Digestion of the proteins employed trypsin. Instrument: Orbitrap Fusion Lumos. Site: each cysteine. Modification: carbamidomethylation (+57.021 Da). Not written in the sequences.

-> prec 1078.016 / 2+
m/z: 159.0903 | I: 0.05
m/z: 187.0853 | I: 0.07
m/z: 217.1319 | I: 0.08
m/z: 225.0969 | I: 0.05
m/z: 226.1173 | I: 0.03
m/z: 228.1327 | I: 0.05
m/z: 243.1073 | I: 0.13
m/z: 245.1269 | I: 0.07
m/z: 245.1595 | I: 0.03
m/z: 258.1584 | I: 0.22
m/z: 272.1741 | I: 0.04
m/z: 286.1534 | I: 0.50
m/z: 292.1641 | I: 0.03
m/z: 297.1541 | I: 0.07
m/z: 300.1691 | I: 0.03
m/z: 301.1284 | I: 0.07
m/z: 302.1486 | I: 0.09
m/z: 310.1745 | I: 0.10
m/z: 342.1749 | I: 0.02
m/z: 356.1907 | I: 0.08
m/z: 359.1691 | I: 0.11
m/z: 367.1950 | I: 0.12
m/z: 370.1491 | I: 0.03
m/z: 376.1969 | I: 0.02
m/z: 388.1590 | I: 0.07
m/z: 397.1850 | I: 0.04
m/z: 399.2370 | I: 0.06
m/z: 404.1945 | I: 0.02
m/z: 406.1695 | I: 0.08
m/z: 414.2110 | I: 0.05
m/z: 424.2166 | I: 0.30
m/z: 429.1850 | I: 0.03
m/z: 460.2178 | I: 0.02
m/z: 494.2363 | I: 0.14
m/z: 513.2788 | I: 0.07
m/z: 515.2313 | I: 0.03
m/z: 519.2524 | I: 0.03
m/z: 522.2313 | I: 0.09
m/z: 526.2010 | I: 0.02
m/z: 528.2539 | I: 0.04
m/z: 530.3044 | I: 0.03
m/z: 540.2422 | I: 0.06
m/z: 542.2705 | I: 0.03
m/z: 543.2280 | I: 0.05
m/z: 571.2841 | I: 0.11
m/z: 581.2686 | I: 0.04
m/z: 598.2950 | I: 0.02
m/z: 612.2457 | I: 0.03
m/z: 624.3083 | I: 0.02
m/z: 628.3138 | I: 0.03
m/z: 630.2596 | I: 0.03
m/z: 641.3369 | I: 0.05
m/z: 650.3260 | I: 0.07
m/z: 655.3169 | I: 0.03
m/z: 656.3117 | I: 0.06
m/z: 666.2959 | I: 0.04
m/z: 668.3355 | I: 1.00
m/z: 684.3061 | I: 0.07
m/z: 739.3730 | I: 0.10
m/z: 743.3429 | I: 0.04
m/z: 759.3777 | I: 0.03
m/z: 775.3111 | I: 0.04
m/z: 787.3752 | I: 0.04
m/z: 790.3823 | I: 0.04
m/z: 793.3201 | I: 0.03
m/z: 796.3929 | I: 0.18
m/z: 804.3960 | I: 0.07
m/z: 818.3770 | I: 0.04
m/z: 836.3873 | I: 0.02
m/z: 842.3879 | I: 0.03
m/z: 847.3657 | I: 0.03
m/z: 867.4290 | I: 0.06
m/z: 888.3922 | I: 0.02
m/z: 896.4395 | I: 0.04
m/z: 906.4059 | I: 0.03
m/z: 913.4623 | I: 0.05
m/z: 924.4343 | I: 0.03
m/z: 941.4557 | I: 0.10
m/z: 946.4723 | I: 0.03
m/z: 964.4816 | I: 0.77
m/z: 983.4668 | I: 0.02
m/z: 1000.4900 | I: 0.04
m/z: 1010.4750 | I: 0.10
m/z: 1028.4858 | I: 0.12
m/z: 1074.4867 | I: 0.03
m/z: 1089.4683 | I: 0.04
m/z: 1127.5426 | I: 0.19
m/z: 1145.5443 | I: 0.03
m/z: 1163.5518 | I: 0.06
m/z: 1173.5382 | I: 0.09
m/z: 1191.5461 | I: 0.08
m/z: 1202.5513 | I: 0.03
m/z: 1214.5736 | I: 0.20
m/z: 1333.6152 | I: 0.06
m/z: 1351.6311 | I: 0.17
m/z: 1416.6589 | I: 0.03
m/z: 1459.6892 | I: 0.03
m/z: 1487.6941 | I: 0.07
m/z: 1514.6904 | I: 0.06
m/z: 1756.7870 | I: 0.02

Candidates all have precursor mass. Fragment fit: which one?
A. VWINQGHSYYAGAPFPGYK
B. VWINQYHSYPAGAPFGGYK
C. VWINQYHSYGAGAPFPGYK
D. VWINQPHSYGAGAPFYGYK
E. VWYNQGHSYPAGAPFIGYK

Answer: B

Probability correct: 0.99
Peak labels: y2 at 310.1745, y3 at 367.1950, y4 at 424.2166, y5 at 571.2841, y6 at 668.3355, y7 at 739.3730, y8 at 796.3929, y9 at 867.4290, y10 at 964.4816, y11 at 1127.5426, y12 at 1214.5736, y13 at 1351.6311, y14 at 1514.6904, y16 at 1756.7870, b2 at 286.1534, b3 at 399.2370, b4 at 513.2788, b5 at 641.3369, b6 at 804.3960, b7 at 941.4557, b8 at 1028.4858, b9 at 1191.5461, b12 at 1416.6589, b13 at 1487.6941, y2-H2O at 292.1641, y13-H2O at 1333.6152, b5-NH3 at 624.3083, b6-NH3 at 787.3752, b7-NH3 at 924.4343, b8-H2O at 1010.4750, b9-H2O at 1173.5382, a2 at 258.1584, a7 at 913.4623, a8 at 1000.4900, a9 at 1163.5518, internal PF-CO at 217.1319, internal HS at 225.0969, internal PAG at 226.1173, internal IN at 228.1327, internal NQ at 243.1073, internal PF at 245.1269, internal WI-CO at 272.1741, internal PAGA at 297.1541, internal WI at 300.1691, internal YH at 301.1284, internal PFG at 302.1486, internal INQ at 356.1907, internal PFGG at 359.1691, internal YHS-H2O at 370.1491, internal YHS at 388.1590, internal NQY at 406.1695, internal WIN at 414.2110, internal QYH at 429.1850, internal INQY at 519.2524, internal PFGGY at 522.2313, internal WINQ at 542.2705, internal NQYH at 543.2280, imm W at 159.0903